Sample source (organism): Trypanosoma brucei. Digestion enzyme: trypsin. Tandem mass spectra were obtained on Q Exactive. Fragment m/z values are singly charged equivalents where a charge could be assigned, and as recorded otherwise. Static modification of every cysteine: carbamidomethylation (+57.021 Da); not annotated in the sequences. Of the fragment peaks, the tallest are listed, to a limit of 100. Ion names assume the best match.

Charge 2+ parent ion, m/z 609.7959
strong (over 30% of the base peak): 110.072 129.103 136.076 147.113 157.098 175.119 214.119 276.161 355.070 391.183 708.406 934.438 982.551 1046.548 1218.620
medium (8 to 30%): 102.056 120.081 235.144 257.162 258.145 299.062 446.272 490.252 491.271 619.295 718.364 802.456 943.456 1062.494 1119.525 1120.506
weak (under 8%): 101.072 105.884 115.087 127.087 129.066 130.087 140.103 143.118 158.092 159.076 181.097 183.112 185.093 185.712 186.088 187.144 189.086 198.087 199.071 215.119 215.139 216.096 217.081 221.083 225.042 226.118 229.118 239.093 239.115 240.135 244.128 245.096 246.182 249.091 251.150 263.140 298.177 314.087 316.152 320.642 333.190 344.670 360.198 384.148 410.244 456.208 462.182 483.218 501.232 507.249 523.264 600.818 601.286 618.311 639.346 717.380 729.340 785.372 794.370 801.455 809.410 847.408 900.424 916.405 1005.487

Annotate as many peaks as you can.
147.11 = y1 | 391.18 = y3 | 490.25 = y4 | 619.30 = y5 | 718.36 = y6 | 847.41 = y7 | 934.44 = y8 | 1062.49 = y10 | 1119.53 = y11 | 157.10 = b2 | 214.12 = b3 | 501.23 = b6 | 729.34 = b8 | 130.09 = y1-17 | 258.15 = y2-18 | 483.22 = b6-18 | 129.10 = a2 | 601.29 = p-17(2+) | 186.09 = int GGA | 198.09 = int GAS-18 | 216.10 = int GAS | 316.15 = int SEV | 102.06 = imm. E

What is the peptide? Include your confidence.
* VGGASEVEVN[Deamidated]EK [high, 99%]

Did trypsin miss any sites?
None were missed.

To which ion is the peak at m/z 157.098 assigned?
You are looking at b2 at m/z 157.098, which corresponds to the first 2 residues (VG), charge 1+.

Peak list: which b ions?
b2, b3, b6 and b8.

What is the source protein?
Chaperonin HSP60, mitochondrial (HSP60, Q37683), residues 391 to 402.